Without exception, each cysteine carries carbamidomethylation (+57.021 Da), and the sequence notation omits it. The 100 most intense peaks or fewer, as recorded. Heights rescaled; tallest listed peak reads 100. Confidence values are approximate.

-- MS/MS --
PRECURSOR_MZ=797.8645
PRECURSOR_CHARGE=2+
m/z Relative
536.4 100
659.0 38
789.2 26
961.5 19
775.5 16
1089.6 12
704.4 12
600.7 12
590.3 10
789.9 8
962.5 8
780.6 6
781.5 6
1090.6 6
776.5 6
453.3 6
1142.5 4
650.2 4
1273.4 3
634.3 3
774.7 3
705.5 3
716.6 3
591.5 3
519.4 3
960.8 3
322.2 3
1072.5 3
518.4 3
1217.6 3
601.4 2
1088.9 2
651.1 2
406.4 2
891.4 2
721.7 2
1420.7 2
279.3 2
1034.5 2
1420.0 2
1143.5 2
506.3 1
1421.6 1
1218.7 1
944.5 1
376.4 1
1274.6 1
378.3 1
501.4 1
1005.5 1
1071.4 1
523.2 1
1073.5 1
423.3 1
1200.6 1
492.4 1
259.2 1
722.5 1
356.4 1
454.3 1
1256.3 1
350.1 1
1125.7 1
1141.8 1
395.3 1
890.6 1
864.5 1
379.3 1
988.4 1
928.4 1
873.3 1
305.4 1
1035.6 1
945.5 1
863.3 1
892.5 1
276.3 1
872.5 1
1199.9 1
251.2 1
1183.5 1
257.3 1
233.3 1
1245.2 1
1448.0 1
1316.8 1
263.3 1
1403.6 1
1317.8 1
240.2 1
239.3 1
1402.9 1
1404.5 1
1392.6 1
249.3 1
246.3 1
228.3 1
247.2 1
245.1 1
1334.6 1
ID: YDVQQWANHMFR (firm, 99%)
Mods: none
Theoretical neutral mass: 1593.7147 Da
Source protein: Glucosylglycerol-phosphate synthase (ggpS, O65979)
Residues the ladder does not order: F11-R12
Fragment assignments: 322.2: y2, 453.3: y3, 454.3: y3 isotope, 536.4: y8-H2O++, 590.3: y4, 634.3: b5, 659.0: y10++, 704.4: y5, 705.5: y5 isotope, 716.6: y11++, 775.5: y6, 776.5: y6 isotope, 789.2: parent-H2O++, 891.4: b7, 892.5: b7 isotope, 961.5: y7, 962.5: y7 isotope, 1072.5: y8-NH3, 1073.5: y8-NH3 isotope, 1089.6: y8, 1090.6: y8 isotope, 1142.5: b9, 1143.5: b9 isotope, 1217.6: y9, 1218.7: y9 isotope, 1273.4: b10

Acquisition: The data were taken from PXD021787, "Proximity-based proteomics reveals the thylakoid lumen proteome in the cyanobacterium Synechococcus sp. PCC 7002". The study's record names Synechococcus sp. and Picosynechococcus sp. PCC 7002. Sample details: strain: PCC 7002; material: cells; medium: A+ medium, 37 °C, continuous light; treatment: biotin-phenol 2.5 mM 30 min then H2O2 10 mM 1 min (APEX2 labelling); extract: streptavidin enrichment of biotinylated proteins, on-bead trypsin digest. Protein cleavage by trypsin. MS instrument: Q Exactive HF-X. Fragment masses are of low resolution, good to about 0.5 m/z.